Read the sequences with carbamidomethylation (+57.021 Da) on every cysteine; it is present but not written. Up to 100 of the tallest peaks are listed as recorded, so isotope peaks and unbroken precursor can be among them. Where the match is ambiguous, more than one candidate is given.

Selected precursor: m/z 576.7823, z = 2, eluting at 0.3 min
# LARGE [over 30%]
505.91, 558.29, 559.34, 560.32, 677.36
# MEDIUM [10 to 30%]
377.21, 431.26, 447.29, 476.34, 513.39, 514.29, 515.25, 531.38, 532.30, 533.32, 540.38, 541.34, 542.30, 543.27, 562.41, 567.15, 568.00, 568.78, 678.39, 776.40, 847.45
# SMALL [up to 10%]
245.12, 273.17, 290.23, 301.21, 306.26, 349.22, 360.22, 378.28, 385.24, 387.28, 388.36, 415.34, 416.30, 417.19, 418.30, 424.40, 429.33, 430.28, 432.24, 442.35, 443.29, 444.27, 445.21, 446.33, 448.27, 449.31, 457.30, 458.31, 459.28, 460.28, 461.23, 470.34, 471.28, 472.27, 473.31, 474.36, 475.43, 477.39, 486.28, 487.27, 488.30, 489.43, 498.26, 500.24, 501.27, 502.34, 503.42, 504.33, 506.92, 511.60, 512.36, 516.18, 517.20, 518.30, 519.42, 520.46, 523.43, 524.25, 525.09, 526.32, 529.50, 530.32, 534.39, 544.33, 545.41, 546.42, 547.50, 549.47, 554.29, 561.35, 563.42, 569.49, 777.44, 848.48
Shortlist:
* AAYAVDDSGKR	99%
Molecular formula: C48H77N15O18; Calculated mass: 1151.5571 Da
Peak labels: [(360.22, "y3 +GKR"), (447.29, "y4 +S"), (562.41, "y5 +D"), (677.36, "y6 +D"), (776.40, "y7 +V"), (847.45, "y8 +A"), (424.40, "y8^2"), (505.91, "y9^2 +Y"), (541.34, "y10^2 +A"), (306.26, "b3 +AAY"), (377.21, "b4 +A"), (476.34, "b5 +V"), (429.33, "y4-H2O"), (458.31, "b5-H2O"), (349.22, "a4"), (568.00, "precursor-H2O^2"), (378.28, "b4+i"), (477.39, "b5+i"), (563.42, "y5+i"), (678.39, "y6+i"), (777.44, "y7+i"), (848.48, "y8+i")]

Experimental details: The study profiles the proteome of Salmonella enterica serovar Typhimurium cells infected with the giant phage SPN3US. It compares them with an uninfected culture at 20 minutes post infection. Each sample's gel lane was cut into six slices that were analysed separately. Protein digestion was performed with trypsin. Data were collected on LTQ Orbitrap Velos. Fragment m/z values are accurate only to about 0.5.